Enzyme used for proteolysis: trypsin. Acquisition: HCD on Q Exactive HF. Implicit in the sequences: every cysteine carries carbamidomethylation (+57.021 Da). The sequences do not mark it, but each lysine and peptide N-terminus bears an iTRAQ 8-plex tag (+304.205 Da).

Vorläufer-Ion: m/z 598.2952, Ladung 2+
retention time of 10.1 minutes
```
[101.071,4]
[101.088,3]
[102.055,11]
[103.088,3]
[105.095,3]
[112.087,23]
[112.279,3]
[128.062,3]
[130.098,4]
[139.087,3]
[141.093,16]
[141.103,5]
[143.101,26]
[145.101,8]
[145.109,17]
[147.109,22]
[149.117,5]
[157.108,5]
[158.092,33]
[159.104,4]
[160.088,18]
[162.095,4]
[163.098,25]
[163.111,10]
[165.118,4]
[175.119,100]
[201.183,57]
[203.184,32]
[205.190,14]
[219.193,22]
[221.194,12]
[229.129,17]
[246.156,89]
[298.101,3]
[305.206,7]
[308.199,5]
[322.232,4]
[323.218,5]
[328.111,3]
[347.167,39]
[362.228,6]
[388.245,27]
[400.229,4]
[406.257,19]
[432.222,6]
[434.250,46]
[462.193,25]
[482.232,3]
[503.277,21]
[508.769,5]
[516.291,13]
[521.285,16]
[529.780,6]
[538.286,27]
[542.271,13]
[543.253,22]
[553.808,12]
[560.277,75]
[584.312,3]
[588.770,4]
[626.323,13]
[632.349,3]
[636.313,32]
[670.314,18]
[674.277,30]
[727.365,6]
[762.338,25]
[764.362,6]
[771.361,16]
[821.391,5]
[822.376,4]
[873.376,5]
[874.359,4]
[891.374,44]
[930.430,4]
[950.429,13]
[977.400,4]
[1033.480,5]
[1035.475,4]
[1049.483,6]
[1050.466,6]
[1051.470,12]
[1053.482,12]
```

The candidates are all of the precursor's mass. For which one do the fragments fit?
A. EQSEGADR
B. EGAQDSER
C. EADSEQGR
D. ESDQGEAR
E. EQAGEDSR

Final answer: D, ESDQGEAR. The matched b and y ions number 3 for A, 3 for B, 3 for C, 11 for D and 3 for E.

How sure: almost certain
Assignments: 175.12 (y1), 246.16 (y2), 560.28 (y5), 434.25 (b1), 158.09 (y1-NH3), 636.31 (b3), 762.34 (y7), 112.09 (immonium R-NH3), 543.25 (y5-NH3), 503.28 (b2-H2O), 406.26 (a1), 229.13 (y2-NH3), 521.29 (b2), 542.27 (y5-H2O), 950.43 (b6), 102.06 (immonium E), 764.36 (b4), 432.22 (y4), 821.39 (b5), 157.11 (y1-H2O), 101.07 (immonium Q)